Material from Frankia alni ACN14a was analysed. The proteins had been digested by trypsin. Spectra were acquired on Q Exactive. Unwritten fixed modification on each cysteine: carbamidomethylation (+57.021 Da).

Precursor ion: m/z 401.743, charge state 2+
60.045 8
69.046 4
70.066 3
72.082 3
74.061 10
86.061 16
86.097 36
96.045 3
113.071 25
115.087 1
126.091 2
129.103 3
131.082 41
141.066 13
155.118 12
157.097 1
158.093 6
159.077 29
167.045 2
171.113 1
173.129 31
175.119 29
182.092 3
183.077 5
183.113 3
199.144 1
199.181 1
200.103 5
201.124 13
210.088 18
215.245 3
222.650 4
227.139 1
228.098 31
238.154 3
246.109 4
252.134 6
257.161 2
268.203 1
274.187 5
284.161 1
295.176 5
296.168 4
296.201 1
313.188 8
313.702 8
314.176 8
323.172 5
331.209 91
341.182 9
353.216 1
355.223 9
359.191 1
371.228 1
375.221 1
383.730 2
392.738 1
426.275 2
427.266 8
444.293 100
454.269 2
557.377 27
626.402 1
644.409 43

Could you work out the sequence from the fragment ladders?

For precursor m/z 401.743 and charge 2+: neutral mass 801.471 Da.

We read the y series from the C-terminus, starting from water plus a proton (19.018):
y1 175.119: +156.101 = R
y2 274.187: +99.068 = V
y3 331.209: +57.022 = G
y4 444.293: +113.084 = L/I
y5 557.377: +113.084 = L/I
y6 644.409: +87.032 = S
Subtract the last y ion from the whole peptide (MH+): 158.07 = perhaps A + S, or G + T (order unknown)

The b-ion series, read from the N-terminus, with a start of 1.007 (one proton):
b2 159.077: +158.070 = perhaps A + S, or G + T (order unknown)
b3 246.109: +87.032 = S
b4 359.191: +113.082 = L/I

These steps get as far as [158.070]SLLGVR, leaving the gaps open. Any L could be I.

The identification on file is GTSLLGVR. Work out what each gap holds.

158.070 = GT (calculated 158.069)
The peptide's calculated mass is 801.471 Da.

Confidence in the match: secure, 99%
Explained peaks:
y1+ +R	175.119
y2+ +V	274.187
y3+ +G	331.209
y4+ +L	444.293
y4++	222.650
y5+ +L	557.377
y6+ +S	644.409
b2+ +GT	159.077
b3+ +S	246.109
b4+ +L	359.191
y1-NH3+	158.093
y2-NH3+	257.161
y4-NH3+	427.266
y6-H2O+	626.402
y6-H2O++	313.702
b2-H2O+	141.066
b3-H2O+	228.098
b4-H2O+	341.182
b5-H2O+	454.269
a2+	131.082
precursor-H2O++	392.738
int. GV-CO	129.103
int. GV	157.097
int. LG	171.113
int. SL-CO	173.129
int. SL-H2O	183.113
int. SL	201.124
int. SLLG	371.228
imm. S	60.045
imm. V	72.082
imm. T	74.061
imm. L/I	86.097